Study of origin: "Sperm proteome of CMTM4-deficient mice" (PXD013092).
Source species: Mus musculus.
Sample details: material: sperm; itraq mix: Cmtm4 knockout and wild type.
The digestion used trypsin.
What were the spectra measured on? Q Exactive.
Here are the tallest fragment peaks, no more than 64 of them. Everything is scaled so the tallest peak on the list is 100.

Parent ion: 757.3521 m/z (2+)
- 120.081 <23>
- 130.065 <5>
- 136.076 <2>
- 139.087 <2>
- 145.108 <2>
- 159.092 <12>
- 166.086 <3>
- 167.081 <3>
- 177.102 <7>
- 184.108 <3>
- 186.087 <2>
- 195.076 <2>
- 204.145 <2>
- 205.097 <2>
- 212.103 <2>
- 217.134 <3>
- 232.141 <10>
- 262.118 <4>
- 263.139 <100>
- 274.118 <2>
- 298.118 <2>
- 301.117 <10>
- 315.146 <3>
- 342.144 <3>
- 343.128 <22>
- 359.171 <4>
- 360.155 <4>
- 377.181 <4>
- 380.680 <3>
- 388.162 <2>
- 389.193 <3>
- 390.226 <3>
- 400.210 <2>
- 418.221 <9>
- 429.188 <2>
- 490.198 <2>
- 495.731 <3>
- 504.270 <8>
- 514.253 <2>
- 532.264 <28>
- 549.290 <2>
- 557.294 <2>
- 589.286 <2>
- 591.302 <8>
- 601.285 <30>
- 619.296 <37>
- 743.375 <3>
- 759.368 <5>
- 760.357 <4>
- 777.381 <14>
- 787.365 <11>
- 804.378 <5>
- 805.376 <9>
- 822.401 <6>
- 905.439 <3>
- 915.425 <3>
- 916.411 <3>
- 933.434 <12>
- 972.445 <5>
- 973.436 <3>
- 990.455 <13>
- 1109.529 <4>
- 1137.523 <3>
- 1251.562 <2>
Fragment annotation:
y1 +F	166.086
y2 +P	263.139
y3 +N	377.181
b1 +(+144.10)-S	232.141
b2 +W	418.221
b3 +N	532.264
b4 +S	619.296
b5 +W	805.376
b6 +Q	933.434
b7 +G	990.455
b8 +F	1137.523
b9 +N	1251.562
y3-H2O	359.171
y3-NH3	360.155
b2-H2O	400.210
b3-H2O	514.253
b4-H2O	601.285
b5-H2O	787.365
b6-H2O	915.425
b6-NH3	916.411
b7-H2O	972.445
b7-NH3	973.436
a1	204.145
a2	390.226
a3	504.270
a4	591.302
a5	777.381
a6	905.439
a8	1109.529
internal GF-CO	177.102
internal NP-CO	184.108
internal QG	186.087
internal GF	205.097
internal NP	212.103
internal FN	262.118
internal SW	274.118
internal WQ	315.146
internal WNS	388.162
F immonium	120.081
W immonium	159.092
tag ion	145.108
Best match: (+144.10)-SWNSWQGFNPF
Reliability: 0.99
Mods: an iTRAQ 4-plex tag on the N-terminus
Calculated monoisotopic mass: 1512.6908 Da
Precursor error: -0.8 ppm
Cleavages seen: 10 of 10
Neutral mass: 1512.690 Da